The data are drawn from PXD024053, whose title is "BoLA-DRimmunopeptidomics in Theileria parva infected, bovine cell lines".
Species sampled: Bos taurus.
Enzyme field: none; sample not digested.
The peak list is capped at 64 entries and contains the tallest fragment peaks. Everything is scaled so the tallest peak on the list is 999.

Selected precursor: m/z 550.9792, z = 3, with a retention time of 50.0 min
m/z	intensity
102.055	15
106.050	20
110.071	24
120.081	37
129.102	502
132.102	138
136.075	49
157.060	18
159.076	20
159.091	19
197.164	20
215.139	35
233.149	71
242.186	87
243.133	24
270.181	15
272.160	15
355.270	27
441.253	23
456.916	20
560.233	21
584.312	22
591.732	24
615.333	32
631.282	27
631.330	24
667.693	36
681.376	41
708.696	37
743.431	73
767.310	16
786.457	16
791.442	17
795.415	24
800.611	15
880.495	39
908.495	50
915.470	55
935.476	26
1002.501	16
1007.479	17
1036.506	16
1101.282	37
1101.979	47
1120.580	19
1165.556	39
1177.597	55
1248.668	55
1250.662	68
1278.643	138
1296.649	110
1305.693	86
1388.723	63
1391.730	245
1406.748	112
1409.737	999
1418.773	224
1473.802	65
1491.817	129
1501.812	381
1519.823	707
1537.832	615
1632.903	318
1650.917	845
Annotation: 132.102 is y1; 233.149 is y2; 615.333 is y6; 743.431 is y7; 584.312 is y10(2+); 1296.649 is y11; 1409.737 is y12; 1537.832 is y13; 242.186 is b2; 355.270 is b3; 908.495 is b7; 1248.668 is b10; 681.376 is b11(2+); 1418.773 is b12; 1519.823 is b13; 215.139 is y2-H2O; 272.160 is y3-H2O; 1278.643 is y11-H2O; 1391.730 is y12-H2O; 1501.812 is b13-H2O; 880.495 is a7; 1650.917 is prec; 159.076 is internal GT; 243.133 is internal IE; 102.055 is imm E; 110.071 is imm H; 159.091 is imm W
Ranked matches:
1. IKIETWHKPDLGTL 99%
Modified residues: none | Formula: C77H123N19O21 | Calculated mass: 1649.9141 Da | Precursor mass error: +1.0 ppm | Cleavages seen: 10 of 13 | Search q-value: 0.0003 | Precursor neutral mass: 1649.916 Da | Order not shown by the fragments: T5-H7, P9-D10